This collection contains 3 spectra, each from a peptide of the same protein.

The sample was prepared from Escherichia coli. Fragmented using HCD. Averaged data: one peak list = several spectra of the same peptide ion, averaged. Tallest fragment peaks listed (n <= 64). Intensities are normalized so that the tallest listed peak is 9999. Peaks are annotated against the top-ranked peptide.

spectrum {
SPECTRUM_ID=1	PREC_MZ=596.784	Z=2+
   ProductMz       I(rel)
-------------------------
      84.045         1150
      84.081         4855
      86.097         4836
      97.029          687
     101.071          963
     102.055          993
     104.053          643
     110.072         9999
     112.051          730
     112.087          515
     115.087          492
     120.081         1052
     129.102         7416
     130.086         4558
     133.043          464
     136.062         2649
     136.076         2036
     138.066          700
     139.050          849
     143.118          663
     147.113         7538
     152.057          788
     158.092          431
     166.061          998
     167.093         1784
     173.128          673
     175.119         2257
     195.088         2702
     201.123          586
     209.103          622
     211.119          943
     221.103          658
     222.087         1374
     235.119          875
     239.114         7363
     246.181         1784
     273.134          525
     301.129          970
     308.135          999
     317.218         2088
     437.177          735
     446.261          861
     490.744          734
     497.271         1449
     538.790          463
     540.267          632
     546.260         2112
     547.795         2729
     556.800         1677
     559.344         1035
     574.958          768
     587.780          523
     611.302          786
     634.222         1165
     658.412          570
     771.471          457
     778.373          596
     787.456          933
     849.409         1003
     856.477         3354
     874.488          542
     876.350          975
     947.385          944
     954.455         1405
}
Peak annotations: E-H2O immonium (84.045), K-NH3 immonium (84.081), L/I immonium (86.097), E immonium (102.055), H immonium (110.072), y1-H2O (129.102), y1-NH3 (130.086), y1 (147.113), a2 (211.119), b2-H2O (221.103), b2 (239.114), y2 (246.181), b3-H3PO4 (308.135), y3 (317.218), b4-H3PO4 (437.177), y4 (446.261), y9-H3PO4++ (497.271), y9++ (546.260), precursor-H3PO4++ (547.795), y5 (559.344), precursor-H2O++ (587.780), b5 (634.222), y6 (658.412), b7-H3PO4 (778.373), y7 (787.456), b8-H3PO4 (849.409), y8-H3PO4 (856.477), b7 (876.350), b8 (947.385), y8 (954.455)
Top hit: THS(+79.97)EVLEAVK
Certainty: secure
Alternatives: none

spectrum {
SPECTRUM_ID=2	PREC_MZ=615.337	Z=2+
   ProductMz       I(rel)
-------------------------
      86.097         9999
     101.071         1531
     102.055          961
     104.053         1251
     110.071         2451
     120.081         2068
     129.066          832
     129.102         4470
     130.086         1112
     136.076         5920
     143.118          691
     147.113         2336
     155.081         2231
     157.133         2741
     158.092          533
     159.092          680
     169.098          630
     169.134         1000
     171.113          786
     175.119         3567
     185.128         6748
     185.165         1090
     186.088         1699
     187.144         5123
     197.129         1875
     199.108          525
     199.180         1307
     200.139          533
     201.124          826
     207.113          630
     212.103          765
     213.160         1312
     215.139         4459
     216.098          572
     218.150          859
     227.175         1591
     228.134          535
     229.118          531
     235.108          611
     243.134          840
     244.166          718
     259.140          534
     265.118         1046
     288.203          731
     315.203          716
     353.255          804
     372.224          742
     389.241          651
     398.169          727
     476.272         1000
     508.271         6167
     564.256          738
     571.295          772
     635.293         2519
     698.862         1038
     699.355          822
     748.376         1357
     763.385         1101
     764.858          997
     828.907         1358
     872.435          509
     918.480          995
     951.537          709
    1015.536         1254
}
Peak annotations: L/I immonium (86.097), Q immonium (101.071), M immonium (104.053), y1-NH3 (158.092), y1 (175.119), a2 (187.144), b2-H2O (197.129), b2 (215.139), y9-CH4SO++ (476.272), y9++ (508.271), y4 (564.256), y5-CH4SO (571.295), y5 (635.293), y6 (748.376), y8 (918.480), y9-CH4SO (951.537), y9 (1015.536)
Top hit: TIPGLIANM(+15.99)QR
Certainty: secure
Alternatives: none

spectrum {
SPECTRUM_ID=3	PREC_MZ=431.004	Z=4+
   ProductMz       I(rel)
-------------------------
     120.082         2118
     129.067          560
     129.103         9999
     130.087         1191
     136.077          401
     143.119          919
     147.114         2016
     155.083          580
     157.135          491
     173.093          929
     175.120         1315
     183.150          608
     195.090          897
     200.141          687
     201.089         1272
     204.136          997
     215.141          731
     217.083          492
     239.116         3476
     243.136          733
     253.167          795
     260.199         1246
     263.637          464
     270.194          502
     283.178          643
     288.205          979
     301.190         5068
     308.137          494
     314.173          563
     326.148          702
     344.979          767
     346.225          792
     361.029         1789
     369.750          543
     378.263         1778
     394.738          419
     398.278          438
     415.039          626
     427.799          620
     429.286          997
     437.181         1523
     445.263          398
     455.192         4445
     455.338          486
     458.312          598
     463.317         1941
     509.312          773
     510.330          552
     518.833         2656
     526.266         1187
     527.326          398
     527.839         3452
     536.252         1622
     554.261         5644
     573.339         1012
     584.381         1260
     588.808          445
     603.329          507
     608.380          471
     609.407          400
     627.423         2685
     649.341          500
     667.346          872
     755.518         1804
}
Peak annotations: y1-H2O (129.103), y1-NH3 (130.087), y1 (147.114), int(PG) (155.083), int(EA-CO) (173.093), int(EA) (201.089), y2 (204.136), int(LE-CO) (215.141), int(SE) (217.083), b2 (239.116), int(LE) (243.136), y3-H2O (283.178), y3 (301.190), b3-H2O (308.137), int(LEA) (314.173), b3 (326.148), y7-NH3++ (369.750), y7++ (378.263), int(AVKV) (398.278), y8++ (427.799), y4 (429.286), b4-H2O (437.181), b4 (455.192), int(KVVK) (455.338), y9++ (463.317), y10-H2O++ (518.833), a5 (526.266), y10++ (527.839), b5-H2O (536.252), b5 (554.261), y11++ (584.381), y6 (627.423), b6-H2O (649.341), b6 (667.346), y7 (755.518)
Top hit: THSEVLEAVKVVKPGK
Certainty: secure
Alternatives: none

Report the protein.
Tellurite methyltransferase (tehB, P25397).

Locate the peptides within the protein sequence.
THSEVLEAVK (18-27), THSEVLEAVKVVKPGK (18-33), TIPGLIANMQR (112-122).

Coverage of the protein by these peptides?
27 out of 197 residues (14%).